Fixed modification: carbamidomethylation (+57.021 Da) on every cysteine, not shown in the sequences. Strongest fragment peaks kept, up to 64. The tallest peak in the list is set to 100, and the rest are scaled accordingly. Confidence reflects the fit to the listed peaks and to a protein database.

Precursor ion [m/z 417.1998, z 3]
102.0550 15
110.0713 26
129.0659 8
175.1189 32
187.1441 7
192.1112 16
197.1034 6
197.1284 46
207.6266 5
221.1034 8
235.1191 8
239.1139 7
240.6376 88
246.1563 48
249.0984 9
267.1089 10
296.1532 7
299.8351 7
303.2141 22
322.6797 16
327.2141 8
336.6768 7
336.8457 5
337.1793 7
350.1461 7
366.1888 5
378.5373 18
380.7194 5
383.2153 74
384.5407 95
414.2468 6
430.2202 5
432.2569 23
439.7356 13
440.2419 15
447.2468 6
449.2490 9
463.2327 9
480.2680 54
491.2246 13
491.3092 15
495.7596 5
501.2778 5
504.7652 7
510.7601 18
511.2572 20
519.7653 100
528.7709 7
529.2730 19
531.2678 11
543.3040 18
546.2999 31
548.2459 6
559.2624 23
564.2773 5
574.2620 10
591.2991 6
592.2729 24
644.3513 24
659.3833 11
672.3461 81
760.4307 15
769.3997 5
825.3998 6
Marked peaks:
175.1189  y1 +R
246.1563  y2 +A
383.2153  y3 +H
192.1112  y3++
480.2680  y4 +P
240.6376  y4++
327.2141  b3 +IGR
366.1888  y3-NH3
591.2991  y5-H2O
296.1532  y5-H2O++
825.3998  y7-H3PO4
519.7653  y9-H3PO4++
543.3040  b5-H3PO4
672.3461  b6-H3PO4
336.6768  b6-H3PO4++
769.3997  b7-H3PO4
384.5407  precursor-H3PO4+++
235.1191  int. PH
102.0550  immonium E
110.0713  immonium H
Peptide call: IGRFS(ph)EPHAR
Match probability: 0.99
PTMs: phosphorylation on S5 | Chemical formula: C51H81N18O17P | Monoisotopic mass: 1248.5765 Da | Share of listed intensity explained: 56% | Cleavages seen: 5 of 9 | Neutral mass: 1248.578 Da | Order not fixed by the main ion series: I1-R3, F4-E6

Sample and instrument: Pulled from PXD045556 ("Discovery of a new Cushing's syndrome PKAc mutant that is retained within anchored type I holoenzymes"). The study covers Escherichia coli and Homo sapiens. Sample conditions: material: purified recombinant PKA catalytic subunit; genotype: wild type PKAc; method: nano-LC C18, Orbitrap Fusion, HCD DDA.